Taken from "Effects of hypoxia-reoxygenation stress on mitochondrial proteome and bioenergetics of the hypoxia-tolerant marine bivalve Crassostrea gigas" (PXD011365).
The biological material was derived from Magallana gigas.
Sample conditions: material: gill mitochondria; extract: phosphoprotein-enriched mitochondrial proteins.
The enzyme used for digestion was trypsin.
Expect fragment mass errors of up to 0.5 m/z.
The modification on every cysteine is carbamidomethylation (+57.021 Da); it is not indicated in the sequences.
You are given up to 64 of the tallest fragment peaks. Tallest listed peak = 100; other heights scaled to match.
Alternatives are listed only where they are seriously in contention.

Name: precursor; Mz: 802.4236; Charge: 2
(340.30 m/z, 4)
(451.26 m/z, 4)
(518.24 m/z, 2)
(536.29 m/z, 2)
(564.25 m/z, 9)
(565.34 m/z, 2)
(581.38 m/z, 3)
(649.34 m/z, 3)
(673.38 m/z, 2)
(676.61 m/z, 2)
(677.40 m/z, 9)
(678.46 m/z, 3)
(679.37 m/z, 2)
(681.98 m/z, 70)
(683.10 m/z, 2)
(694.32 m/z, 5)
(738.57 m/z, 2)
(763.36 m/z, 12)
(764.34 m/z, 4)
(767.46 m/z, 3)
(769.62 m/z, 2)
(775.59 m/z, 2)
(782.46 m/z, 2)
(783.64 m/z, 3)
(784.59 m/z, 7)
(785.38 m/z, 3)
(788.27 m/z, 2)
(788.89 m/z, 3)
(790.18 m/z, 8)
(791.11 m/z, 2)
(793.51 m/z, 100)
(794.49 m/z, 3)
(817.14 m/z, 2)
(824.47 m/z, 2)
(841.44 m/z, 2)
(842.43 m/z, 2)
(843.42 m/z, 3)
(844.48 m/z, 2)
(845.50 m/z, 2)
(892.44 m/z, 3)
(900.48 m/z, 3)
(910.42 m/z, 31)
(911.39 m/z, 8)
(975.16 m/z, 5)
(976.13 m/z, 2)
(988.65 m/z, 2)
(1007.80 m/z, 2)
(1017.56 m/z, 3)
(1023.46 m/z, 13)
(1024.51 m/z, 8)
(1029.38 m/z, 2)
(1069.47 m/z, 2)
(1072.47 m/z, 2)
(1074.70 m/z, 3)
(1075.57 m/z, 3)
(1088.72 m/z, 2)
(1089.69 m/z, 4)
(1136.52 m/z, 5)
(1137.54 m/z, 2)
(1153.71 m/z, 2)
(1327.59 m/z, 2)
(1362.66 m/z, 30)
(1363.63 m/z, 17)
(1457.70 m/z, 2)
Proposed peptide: QLPELLFNMEELK
How sure: confident, 99%
Mods: none; Elemental formula: C73H118N16O22S; Calculated mass: 1602.8327 Da; Precursor error: -0.1 ppm; Backbone bonds with an ion: 8 of 12; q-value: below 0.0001; Measured neutral mass: 1602.833 Da; Order taken from the database: P3-E4, E10-K13
Fragment assignments: {"b4-NH3": 451.26, "y4": 518.24, "b5-NH3": 564.25, "b5-NH3 M+1": 565.34, "b5": 581.38, "y5": 649.34, "b6-NH3": 677.40, "b6-NH3 M+1": 678.46, "y11++": 681.98, "b6": 694.32, "y12++": 738.57, "y6": 763.36, "y6 M+1": 764.34, "p-H2O++": 793.51, "b7-NH3": 824.47, "b7": 841.44, "y7-H2O": 892.44, "y7": 910.42, "y7 M+1": 911.39, "y8": 1023.46, "y8 M+1": 1024.51, "b9-NH3": 1069.47, "y9": 1136.52, "y9 M+1": 1137.54, "b11-NH3": 1327.59, "y11": 1362.66, "y11 M+1": 1363.63}